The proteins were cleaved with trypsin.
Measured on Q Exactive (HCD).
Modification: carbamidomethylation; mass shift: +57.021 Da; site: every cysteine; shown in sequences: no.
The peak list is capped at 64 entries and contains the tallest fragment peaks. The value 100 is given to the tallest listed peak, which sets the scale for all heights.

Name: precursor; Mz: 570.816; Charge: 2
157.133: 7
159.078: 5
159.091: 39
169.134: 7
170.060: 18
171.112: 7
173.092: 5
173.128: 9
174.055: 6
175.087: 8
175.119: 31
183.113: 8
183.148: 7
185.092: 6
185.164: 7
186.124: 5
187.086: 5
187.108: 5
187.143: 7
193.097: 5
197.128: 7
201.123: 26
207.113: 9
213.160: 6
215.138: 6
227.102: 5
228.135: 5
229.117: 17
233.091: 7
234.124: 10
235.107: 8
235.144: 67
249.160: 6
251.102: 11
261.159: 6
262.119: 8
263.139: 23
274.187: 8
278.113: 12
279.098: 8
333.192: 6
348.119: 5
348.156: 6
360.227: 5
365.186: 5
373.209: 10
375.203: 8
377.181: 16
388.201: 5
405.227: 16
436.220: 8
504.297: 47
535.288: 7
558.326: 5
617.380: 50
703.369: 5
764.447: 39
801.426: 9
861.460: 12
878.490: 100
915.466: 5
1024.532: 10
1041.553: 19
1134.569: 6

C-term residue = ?
R, that is, arginine.

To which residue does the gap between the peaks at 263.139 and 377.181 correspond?
That is a gap of 114.042, so it matches asparagine (N) (residue mass 114.043).

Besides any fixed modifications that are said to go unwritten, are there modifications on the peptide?
No, none to report.

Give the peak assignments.
175.119,y1
274.187,y2
405.227,y3
504.297,y4
617.380,y5
764.447,y6
878.490,y7
1041.553,y8
263.139,b2
377.181,b3
388.201,y3-NH3
861.460,y7-NH3
1024.532,y8-NH3
235.144,a2
185.164,internal IV-CO
213.160,internal IV
234.124,internal NF-CO
261.159,internal FI
262.119,internal NF
278.113,internal YN
360.227,internal FIV
375.203,internal NFI

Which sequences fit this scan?
VYNFIVMVR
Chance of being right: 0.99
Alternatives: none in contention